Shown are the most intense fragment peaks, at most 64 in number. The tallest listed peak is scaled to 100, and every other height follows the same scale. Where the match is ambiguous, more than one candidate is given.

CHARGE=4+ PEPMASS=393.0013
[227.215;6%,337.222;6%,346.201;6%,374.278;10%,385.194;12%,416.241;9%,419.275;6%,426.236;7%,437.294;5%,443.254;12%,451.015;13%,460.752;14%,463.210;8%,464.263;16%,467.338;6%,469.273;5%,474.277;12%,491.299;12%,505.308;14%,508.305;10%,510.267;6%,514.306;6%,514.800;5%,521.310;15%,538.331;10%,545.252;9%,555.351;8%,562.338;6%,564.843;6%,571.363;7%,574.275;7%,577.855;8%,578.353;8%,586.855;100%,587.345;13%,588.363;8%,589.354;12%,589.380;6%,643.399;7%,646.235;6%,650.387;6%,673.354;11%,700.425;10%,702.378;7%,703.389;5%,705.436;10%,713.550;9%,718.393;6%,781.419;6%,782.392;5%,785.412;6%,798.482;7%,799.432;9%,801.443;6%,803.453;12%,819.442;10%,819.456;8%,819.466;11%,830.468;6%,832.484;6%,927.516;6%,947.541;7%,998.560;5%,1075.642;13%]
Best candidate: AVLLPKKTESQKVK 0.90
Monoisotopic mass: 1567.9661 Da; Bonds covered: 6 of 13; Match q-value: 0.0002; Species: Mus musculus; Neutral mass: 1567.976 Da
What each peak is: 374.278 is y3; 819.456 is y7; 947.541 is y8; 474.277 is y8²⁺; 1075.642 is y9; 538.331 is y9²⁺; 586.855 is y10²⁺; 643.399 is y11²⁺; 571.363 is y5-H2O; 801.443 is y7-H2O; 577.855 is y10-H2O²⁺; 589.354 is b11-H2O²⁺; 467.338 is LPKK internal; 578.353 is y10-H2O²⁺+i

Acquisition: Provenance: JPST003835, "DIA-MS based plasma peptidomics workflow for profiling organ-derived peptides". Species of origin: Mus musculus. Conditions of this sample: material: liver; extract: endogenous peptide extract. A protease was not used on the sample before the peptides were measured. Mass spectrometer used: timsTOF HT.